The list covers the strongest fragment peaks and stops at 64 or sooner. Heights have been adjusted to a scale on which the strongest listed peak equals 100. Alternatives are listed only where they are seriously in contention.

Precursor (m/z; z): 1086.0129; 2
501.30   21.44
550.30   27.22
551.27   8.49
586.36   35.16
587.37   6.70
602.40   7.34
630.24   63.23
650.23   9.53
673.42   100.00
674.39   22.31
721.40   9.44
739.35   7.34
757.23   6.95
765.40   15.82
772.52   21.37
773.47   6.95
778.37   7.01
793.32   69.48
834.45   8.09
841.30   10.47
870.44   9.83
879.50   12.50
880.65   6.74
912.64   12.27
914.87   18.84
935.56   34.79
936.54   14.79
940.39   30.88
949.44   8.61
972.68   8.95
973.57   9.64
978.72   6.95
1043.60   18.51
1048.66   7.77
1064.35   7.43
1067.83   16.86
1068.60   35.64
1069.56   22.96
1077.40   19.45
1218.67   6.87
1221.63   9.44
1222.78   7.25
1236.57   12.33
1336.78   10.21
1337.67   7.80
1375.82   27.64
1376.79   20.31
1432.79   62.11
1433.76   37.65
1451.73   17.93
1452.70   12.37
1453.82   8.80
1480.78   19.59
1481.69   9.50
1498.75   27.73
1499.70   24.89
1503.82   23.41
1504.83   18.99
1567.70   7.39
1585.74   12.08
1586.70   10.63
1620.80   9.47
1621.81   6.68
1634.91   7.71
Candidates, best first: {"AASGSYMAGPDDIYVSPSQVR": 0.90}
Mods: none; Formula: C93H143N25O33S; Calculated mass: 2170.0001 Da; Matched intensity: 53%; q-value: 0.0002; Source protein: Transcription termination factor Rho (rho, A0A1E7YK92); Protein positions: 67-87; Species: Acidithiobacillus caldus
Annotation:
  586.36 y5
  587.37 y5 13C
  650.23 b7-H2O
  673.42 y6
  674.39 y6 13C
  721.40 b8-H2O
  739.35 b8
  772.52 y7
  773.47 y7 13C
  778.37 b9-H2O
  935.56 y8
  936.54 y8 13C
  1048.66 y9
  1077.40 prec-H2O++
  1218.67 b13-H2O
  1236.57 b13
  1375.82 y12
  1376.79 y12 13C
  1432.79 y13
  1433.76 y13 13C
  1480.78 b15-H2O
  1481.69 b15-H2O 13C
  1498.75 b15
  1499.70 b15 13C
  1503.82 y14
  1504.83 y14 13C
  1567.70 b16-H2O
  1585.74 b16
  1586.70 b16 13C
  1634.91 y15

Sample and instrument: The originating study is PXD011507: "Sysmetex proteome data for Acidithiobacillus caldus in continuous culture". The sample was taken from Acidithiobacillus caldus. The sample: strain: DSM 8584; genome: GCF_000175575.2; setting: axenic continuous culture, 38 °C; medium: Mackintosh basal salt medium with 5 mM potassium tetrathionate, pH 2.0. The digest was prepared with trypsin. Recorded with CID fragmentation (instrument: LTQ Orbitrap Elite). The fragment scans are low resolution (about ±0.5 m/z).